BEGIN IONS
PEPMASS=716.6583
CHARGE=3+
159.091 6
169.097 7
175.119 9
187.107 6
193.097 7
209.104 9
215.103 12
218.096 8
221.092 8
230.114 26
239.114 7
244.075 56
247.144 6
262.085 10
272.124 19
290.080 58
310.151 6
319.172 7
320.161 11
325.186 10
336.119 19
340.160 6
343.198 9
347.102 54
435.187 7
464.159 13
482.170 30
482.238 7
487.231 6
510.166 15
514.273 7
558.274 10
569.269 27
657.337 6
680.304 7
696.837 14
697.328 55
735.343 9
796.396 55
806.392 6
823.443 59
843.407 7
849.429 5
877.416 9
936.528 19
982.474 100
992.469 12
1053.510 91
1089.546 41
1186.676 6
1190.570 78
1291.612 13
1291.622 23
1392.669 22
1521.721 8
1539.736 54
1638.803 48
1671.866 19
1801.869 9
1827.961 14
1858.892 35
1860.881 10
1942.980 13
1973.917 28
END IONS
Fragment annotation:
| m/z | ion |
|---|---|
| 159.091 | imm. W |
| 175.119 | y1 |
| 193.097 | int(GY-CO) |
| 209.104 | int(HA) |
| 221.092 | int(GY) |
| 239.114 | int(TH) |
| 247.144 | int(VF) |
| 262.085 | a2 |
| 290.080 | b2 |
| 310.151 | int(THA) |
| 319.172 | y3 |
| 320.161 | int(GYV) |
| 336.119 | int(DGY) |
| 340.160 | y6-H2O++ |
| 347.102 | b3 |
| 435.187 | int(DGYV) |
| 482.170 | a4 |
| 482.238 | y4 |
| 487.231 | int(FTTH) |
| 510.166 | b4 |
| 569.269 | y5 |
| 680.304 | y6-NH3 |
| 696.837 | y12++ |
| 697.328 | y6 |
| 796.396 | y7 |
| 982.474 | y8 |
| 1053.510 | y9 |
| 1190.570 | y10 |
| 1291.622 | y11 |
| 1392.669 | y12 |
| 1521.721 | y13-H2O |
| 1539.736 | y13 |
| 1638.803 | y14 |
| 1801.869 | y15 |
| 1858.892 | y16 |
| 1973.917 | y17 |
Best match: [+43.0058]-MDGYVFTTHAWVQSYGSR
Posterior probability: 0.80
Other contenders: something else, 0.20

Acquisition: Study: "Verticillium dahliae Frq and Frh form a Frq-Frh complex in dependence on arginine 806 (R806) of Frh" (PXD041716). The sample originates from Verticillium dahliae JR2. Conditions of this sample: strain: JR2; material: mycelium; medium: simulated xylem medium; time: 2 days; extract: GFP pull-down eluate. The peptides come from proteins digested with trypsin. Mass spectrometer used: Q Exactive HF. Charge deconvolution was applied to those fragments whose charge was readable.